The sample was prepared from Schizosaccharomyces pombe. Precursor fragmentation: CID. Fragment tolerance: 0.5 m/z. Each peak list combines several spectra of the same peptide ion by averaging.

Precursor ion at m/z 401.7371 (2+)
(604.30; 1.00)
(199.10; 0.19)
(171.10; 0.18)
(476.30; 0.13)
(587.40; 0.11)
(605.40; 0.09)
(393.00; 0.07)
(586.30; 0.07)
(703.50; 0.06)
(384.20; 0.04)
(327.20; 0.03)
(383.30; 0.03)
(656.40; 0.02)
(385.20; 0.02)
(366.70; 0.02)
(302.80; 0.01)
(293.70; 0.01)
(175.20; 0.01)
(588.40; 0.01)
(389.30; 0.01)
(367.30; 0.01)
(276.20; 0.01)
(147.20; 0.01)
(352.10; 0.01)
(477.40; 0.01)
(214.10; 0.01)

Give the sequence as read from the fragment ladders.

At charge 2+, a precursor m/z of 401.7371 gives a neutral mass of 801.460 Da.

y ions, from the C-terminus, starting at water plus a proton (19.018):
y2 276.20: +257.18 = tentatively A + W, or E + K/Q, or R + T, order unknown
y3 389.30: +113.10 = L/I
y4 476.30: +87.00 = S
y5 604.30: +128.00 = K/Q
y6 703.50: +99.20 = V
The last y ion falls 98.97 short of MH+, which corresponds to V

b series, N-terminal residue first, counted from a proton (1.007):
b2 199.10: +198.09 = tentatively P + T, or V + V, order unknown
b3 327.20: +128.10 = K/Q
b 656.40: +329.20 = a gap of unknown composition
From the last b ion to the whole peptide (MH+, less water): 128.06 = K/Q

Between the cleavages of b 656.40 and y 276.20, by the precursor mass: 129.13 = E

The sequence assigned to this spectrum is VVQSLEK, and its computed mass is 801.460 Da. The steps do not tell L from I or K from Q, so the letters chosen there are not shown by the ladders.

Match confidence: firm, 99%
Interpreted peaks:
y5	604.30
b2	199.10
a2	171.10
y4	476.30
y5-NH3	587.40
y5 isotope	605.40
prec-H2O++	393.00
y5-H2O	586.30
y6	703.50
b3	327.20
b6	656.40
y5-NH3 isotope	588.40
y3	389.30
y2	276.20
y4 isotope	477.40